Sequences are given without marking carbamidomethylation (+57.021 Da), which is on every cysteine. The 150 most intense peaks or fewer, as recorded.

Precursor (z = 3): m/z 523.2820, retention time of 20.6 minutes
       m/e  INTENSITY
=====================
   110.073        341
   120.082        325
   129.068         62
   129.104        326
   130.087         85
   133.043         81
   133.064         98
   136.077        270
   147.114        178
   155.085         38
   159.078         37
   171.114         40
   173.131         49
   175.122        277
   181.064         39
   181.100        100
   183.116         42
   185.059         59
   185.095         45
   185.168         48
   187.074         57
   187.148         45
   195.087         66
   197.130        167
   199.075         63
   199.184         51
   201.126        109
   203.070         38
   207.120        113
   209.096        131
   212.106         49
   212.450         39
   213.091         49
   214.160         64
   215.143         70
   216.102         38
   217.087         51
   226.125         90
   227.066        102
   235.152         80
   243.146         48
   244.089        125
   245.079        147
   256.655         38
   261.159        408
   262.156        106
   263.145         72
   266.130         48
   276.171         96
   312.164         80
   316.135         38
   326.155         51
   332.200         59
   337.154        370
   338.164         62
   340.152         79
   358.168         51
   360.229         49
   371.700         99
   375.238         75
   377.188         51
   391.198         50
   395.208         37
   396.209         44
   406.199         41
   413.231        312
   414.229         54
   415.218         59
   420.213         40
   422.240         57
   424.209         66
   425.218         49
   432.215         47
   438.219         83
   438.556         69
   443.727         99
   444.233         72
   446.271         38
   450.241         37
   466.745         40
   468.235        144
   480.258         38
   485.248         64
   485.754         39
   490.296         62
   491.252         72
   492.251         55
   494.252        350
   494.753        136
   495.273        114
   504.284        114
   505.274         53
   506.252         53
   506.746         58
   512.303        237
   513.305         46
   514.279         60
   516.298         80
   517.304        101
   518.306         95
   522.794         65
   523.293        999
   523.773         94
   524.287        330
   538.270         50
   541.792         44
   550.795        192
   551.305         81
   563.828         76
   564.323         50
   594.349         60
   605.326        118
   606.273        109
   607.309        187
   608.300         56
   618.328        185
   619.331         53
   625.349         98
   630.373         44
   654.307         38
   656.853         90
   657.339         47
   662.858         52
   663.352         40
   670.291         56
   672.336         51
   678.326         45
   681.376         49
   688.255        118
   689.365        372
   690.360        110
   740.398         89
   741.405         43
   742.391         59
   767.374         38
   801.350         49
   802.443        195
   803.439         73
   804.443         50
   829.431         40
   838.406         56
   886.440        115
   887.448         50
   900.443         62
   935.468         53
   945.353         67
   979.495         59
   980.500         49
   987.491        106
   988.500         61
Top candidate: EPQIITGSHDTTIR 0.99
Chemical formula: C66H110N20O24 | Precursor mass error: +15.3 ppm | Share of listed intensity explained: 20% | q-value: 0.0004 | Source protein: Pleiotropic regulator 1 (PLRG1, O43660) | Residues: 342-355 | Stretches of unproven order: E1-I4, T11-I13
Annotated peaks:
337.154: b3-H2O
494.252: y9^2
110.073: immonium H
175.122: y1
550.795: y10^2
494.753: y9^2 iso1
209.096: b2-H2O
605.326: y5
886.440: y8
987.491: y9
443.727: y8^2
371.700: y6^2
444.233: y8^2 iso1
485.248: y9-H2O^2
490.296: y4
988.500: y9 iso1
415.218: y7^2
742.391: y6
662.858: y12-NH3^2
887.448: y8 iso1
541.792: y10-H2O^2
829.431: y7
450.241: b4-H2O

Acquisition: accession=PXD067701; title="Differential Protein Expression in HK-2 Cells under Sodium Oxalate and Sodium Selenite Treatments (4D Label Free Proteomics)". Species: Homo sapiens. Sample conditions: strain: HK-2; material: cells; treatment: sodium oxalate. Proteolysis was carried out with trypsin. Data were collected with HCD fragmentation on Q Exactive.